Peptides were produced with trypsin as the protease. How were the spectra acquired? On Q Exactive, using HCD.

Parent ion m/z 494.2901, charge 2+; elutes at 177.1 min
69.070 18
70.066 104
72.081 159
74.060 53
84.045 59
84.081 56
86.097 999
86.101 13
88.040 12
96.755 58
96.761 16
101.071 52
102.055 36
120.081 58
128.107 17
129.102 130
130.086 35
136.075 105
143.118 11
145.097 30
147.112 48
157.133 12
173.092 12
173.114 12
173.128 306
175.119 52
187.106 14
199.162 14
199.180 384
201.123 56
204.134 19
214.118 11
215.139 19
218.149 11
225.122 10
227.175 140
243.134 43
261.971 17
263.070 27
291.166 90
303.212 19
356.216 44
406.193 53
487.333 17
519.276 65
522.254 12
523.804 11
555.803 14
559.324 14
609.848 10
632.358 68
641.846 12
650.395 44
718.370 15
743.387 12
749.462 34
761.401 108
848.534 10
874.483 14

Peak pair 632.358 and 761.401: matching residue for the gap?
A gap of 129.043 fits glutamate (E), residue mass 129.043.

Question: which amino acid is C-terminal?
Lysine, symbol K.

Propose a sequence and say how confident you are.
ILELIDSGK (99%)

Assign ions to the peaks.
84.045 (imm E-H2O); 84.081 (imm K-NH3); 86.097 (imm L/I); 88.040 (imm D); 102.055 (imm E); 129.102 (y1-H2O+); 130.086 (y1-NH3+); 147.112 (y1+); 187.106 (y2-NH3+); 199.180 (a2+); 204.134 (y2+); 215.139 (LE-CO internal); 225.122 (LE-H2O internal); 227.175 (b2+); 243.134 (LE internal); 291.166 (y3+); 356.216 (b3+); 406.193 (y4+); 519.276 (y5+); 632.358 (y6+); 743.387 (y7-H2O+); 761.401 (y7+); 874.483 (y8+)
Probable co-eluting peptide: TVTAM[Oxidation]DVVYALKR, charge 3, m/z 494.94; its peaks: 175.119 (y1+); 201.123 (b2+); 303.212 (y2+); 487.333 (y4+); 650.395 (y5+); 749.462 (y6+); 848.534 (y7+)